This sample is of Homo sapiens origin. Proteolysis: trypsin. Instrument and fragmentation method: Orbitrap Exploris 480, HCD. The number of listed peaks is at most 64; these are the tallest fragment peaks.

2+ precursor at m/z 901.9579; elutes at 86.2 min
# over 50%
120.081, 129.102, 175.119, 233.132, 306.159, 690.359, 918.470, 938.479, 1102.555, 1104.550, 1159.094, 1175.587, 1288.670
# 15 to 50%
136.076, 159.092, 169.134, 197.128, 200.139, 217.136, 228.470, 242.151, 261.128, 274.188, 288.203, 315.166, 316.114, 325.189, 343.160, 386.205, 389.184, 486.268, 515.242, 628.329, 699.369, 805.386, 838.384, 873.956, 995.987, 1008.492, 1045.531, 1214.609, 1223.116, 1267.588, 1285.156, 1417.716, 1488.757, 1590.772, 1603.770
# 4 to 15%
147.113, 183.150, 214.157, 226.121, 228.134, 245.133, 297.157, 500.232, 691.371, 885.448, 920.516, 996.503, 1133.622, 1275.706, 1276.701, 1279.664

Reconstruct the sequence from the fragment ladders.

The precursor at m/z 901.9579, charge 2+, has a neutral mass of 1801.901 Da.

y series (read from the C-terminus; start 19.018, water plus a proton):
y1 175.119: +156.101 = R
y2 306.159: +131.040 = M
y? 690.359: +384.200 = unidentified residues
y? 805.386: +115.027 = D
y? 918.470: +113.084 = L/I
y? 1104.550: +186.080 = W
y? 1175.587: +71.037 = A
y? 1288.670: +113.083 = L/I
y? 1417.716: +129.046 = E
y? 1488.757: +71.041 = A
y? 1603.770: +115.013 = D
Remainder from the last y ion to MH+: 199.14 = a gap consistent with A + K

b ions, from the N-terminus, starting at a proton (1.007):
b2 200.139: +199.132 = a gap consistent with A + K
b3 315.166: +115.027 = D
b4 386.205: +71.039 = A
b5 515.242: +129.037 = E
b6 628.329: +113.087 = L/I
b7 699.369: +71.040 = A
b8 885.448: +186.079 = W

These steps get as far as <199.132>DAELAWLD<384.200>MR, leaving the gaps open. Mass does not tell L from I, so L stands for either.

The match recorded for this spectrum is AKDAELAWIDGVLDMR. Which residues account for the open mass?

199.132: AK, 199.132 by calculation
384.200: GVLD, 384.201 by calculation
Whole peptide: calculated 1801.903 Da, measured 1801.901.

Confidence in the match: 99%
Interpreted peaks: [(175.119, "y1+"), (306.159, "y2+"), (690.359, "y6+"), (805.386, "y7+"), (918.470, "y8+"), (1104.550, "y9+"), (1175.587, "y10+"), (1288.670, "y11+"), (1417.716, "y12+"), (1488.757, "y13+"), (1603.770, "y14+"), (200.139, "b2+"), (315.166, "b3+"), (386.205, "b4+"), (515.242, "b5+"), (628.329, "b6+"), (699.369, "b7+"), (885.448, "b8+"), (297.157, "b3-H2O+"), (316.114, "internal DAE"), (159.092, "imm(W)")]